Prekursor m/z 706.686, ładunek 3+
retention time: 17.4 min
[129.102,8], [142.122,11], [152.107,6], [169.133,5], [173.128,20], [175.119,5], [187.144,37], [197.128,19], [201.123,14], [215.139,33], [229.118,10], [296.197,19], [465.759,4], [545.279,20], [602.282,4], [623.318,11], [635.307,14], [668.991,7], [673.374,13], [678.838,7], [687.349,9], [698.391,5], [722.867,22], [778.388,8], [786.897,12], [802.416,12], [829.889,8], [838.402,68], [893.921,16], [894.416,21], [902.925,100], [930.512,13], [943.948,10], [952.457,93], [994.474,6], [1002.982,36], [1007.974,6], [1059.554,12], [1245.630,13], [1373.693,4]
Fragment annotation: 902.925 = y15^2, 952.457 = y16^2, 838.402 = y14^2, 187.144 = a2, 1002.982 = y17^2, 215.139 = b2, 722.867 = y12^2, 894.416 = y15-17^2, 173.128 = internal TV-28, 545.279 = y5, 197.128 = b2-18, 296.197 = b3-18, 893.921 = y15-18^2, 201.123 = internal TV, 635.307 = y16^3, 1245.630 = y10, 930.512 = y8, 673.374 = y6, 802.416 = y7, 786.897 = y13^2, 1059.554 = y9, 623.318 = y10^2, 229.118 = internal VE, 943.948 = y16-17^2, 687.349 = y11^2, 778.388 = b13-18^2, 829.889 = y14-17^2, 678.838 = y11-17^2, 668.991 = y17^3, 994.474 = y17-17^2, 175.119 = y1, 1373.693 = y11, 465.759 = y8^2, 602.282 = y15^3
ID: LTVECQAQWEKEKGQNAR
Probability: 99%
PTMs: none; Formula: C89H144N28O30S; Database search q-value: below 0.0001; Neutral mass: 2117.036 Da; Order not fixed by the main ion series: G14-A17

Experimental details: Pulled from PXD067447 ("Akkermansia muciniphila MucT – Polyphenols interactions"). The biological material was derived from Akkermansia muciniphila ATCC BAA-835. Sample details: strain: MucT (ATCC BAA-835); material: cells; medium: basal medium; treatment: vehicle control; time: 21 h. Digestion was done with trypsin. Fragmentation was carried out by HCD, with Orbitrap Exploris 480 as the instrument.